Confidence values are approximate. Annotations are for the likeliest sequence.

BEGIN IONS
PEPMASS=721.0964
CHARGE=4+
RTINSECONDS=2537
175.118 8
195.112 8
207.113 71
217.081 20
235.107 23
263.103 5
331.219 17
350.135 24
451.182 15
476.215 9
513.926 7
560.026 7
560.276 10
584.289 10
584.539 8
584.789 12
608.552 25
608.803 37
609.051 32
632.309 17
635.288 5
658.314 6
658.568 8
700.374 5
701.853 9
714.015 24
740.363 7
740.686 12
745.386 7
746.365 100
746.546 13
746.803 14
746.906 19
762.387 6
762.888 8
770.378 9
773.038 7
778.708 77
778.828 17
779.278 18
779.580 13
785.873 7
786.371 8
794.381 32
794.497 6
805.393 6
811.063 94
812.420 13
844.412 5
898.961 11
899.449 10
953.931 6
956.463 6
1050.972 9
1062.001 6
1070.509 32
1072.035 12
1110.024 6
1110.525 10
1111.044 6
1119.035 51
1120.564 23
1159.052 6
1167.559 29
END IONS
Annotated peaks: 175.118 = y1+, 331.219 = y2+, 701.853 = y11++, 770.378 = y12++, 513.926 = y12+++, 898.961 = y14++, 956.463 = y15++, 1070.509 = y17++, 714.015 = y17+++, 1119.035 = y18++, 746.365 = y18+++, 1167.559 = y19++, 778.708 = y19+++, 811.063 = y20+++, 235.107 = b2+, 350.135 = b3+, 451.182 = b4+, 1062.001 = y17-NH3++, 1110.024 = y18-H2O++, 1110.525 = y18-NH3++, 1159.052 = y19-NH3++, 207.113 = a2+, 195.112 = int PP, 217.081 = int DT, 263.103 = int FD, 635.288 = int PPPPMD
What it could be:
1) SFDTPPPPMDEKHNYYTSISKDRR: 0.99
Mods: none | Formula: C126H189N35O41S | Precursor error: +2.2 ppm | Intensity explained: 59% | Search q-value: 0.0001 | Protein match: Phosphoglycerate mutase 2 (Pgam2, O70250) | Stretches of unproven order: S1-F2, P8-M9, E11-K12, N14-D22

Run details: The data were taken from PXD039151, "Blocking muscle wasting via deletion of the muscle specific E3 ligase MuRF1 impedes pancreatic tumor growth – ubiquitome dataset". The sample was sourced from Mus musculus. Sample details: material: tibialis anterior muscle (pooled); extract: diGly (K-ε-GG) ubiquitin remnant peptide enrichment. The enzyme used for digestion was trypsin. Instrument: Orbitrap Fusion Lumos; fragmentation: HCD.